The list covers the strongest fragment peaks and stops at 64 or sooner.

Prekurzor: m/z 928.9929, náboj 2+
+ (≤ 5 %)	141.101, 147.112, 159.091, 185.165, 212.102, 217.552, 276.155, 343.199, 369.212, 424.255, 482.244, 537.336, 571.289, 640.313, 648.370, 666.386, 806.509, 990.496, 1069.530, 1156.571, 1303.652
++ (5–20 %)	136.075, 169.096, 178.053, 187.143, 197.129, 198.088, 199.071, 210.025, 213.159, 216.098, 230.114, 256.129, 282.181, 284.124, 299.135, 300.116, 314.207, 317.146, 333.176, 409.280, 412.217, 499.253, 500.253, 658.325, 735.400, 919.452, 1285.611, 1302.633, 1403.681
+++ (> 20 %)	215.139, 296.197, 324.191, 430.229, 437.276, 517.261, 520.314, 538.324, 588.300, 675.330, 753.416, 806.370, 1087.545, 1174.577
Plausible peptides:
#1 QIVLTQSPAIMSASPGEK - favoured
#2 QIVLTQSPALMSASPGEK - outside chance
The sequence fits with Ile and with Leu.
Peaks accounted for, assuming the first: int(PA-28) 141.101 | y(1) 147.112 | int(PA) 169.096 | int(IV-28) 185.165 | int(LT-28) 187.143 | int(LT-18) 197.129 | int(QS-18) 198.088 | int(TQ-18) 212.102 | int(IV) 213.159 | int(LT) 215.139 | int(QS) 216.098 | int(TQ) 230.114 | int(SPA) 256.129 | y(2) 276.155 | int(PAI) 282.181 | int(PGE) 284.124 | int(VLT-18) 296.197 | int(TQS-18) 299.135 | int(VLT) 314.207 | int(TQS) 317.146 | b(3)-17 324.191 | y(3) 333.176 | int(LTQ) 343.199 | int(SPAI) 369.212 | y(4)-18 412.217 | y(4) 430.229 | b(4)-17 437.276 | y(5)-18 499.253 | int(PAIMS) 500.253 | y(5) 517.261 | b(5)-18 537.336 | b(5)-17 538.324 | int(PAIMSA) 571.289 | y(6) 588.300 | b(6)-17 666.386 | y(7) 675.330 | b(7)-17 753.416 | y(8) 806.370 | y(9) 919.452 | y(10) 990.496 | y(11)-18 1069.530 | y(11) 1087.545 | y(12)-18 1156.571 | y(12) 1174.577 | y(13)-17 1285.611 | y(13) 1302.633 | y(14) 1403.681

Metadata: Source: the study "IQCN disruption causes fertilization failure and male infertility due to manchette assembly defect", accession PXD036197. Origin (species): Mus musculus. The study examines how loss of the IQ-motif protein IQCN causes sperm head defects and fertilization failure. Calmodulin was immunoprecipitated from testes of wild-type and Iqcn knockout mice (two per group) and co-precipitated proteins were quantified label-free by LC-MS to find calmodulin-binding proteins altered by IQCN loss. Sample details: strain: C57BL/6J; material: testis; time: 8 weeks of age; extract: calmodulin immunoprecipitation eluate. Enzymatic digestion was performed using trypsin. Instrument: Q Exactive HF. Fragment peaks have been charge-reduced to 1+ wherever their charge could be determined.